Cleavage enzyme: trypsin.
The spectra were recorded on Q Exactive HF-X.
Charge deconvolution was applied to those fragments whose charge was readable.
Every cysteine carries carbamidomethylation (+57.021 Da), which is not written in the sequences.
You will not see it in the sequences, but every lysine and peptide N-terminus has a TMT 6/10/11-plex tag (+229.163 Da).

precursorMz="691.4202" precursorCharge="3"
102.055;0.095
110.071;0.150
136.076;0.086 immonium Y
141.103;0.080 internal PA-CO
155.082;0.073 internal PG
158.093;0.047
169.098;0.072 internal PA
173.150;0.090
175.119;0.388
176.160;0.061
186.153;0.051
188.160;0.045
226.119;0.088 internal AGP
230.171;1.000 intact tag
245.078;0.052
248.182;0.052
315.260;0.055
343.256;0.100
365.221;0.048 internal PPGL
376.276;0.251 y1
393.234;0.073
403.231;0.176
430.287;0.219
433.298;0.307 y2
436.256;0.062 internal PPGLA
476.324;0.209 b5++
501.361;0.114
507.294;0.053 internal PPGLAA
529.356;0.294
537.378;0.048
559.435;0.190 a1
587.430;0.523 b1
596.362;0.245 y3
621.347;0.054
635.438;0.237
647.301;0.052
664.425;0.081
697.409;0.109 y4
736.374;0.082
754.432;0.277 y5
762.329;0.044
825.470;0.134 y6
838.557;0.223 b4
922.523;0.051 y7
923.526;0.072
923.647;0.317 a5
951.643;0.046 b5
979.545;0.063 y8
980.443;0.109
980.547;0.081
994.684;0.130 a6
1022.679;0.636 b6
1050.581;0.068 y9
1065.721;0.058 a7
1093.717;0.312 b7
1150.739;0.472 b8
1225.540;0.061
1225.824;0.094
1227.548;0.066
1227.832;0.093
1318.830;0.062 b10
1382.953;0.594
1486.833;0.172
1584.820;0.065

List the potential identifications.
KPPGLAAGPAGTYGK [confident]

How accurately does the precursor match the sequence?
The mass error is -0.5 ppm, as the calculated m/z is 691.4206.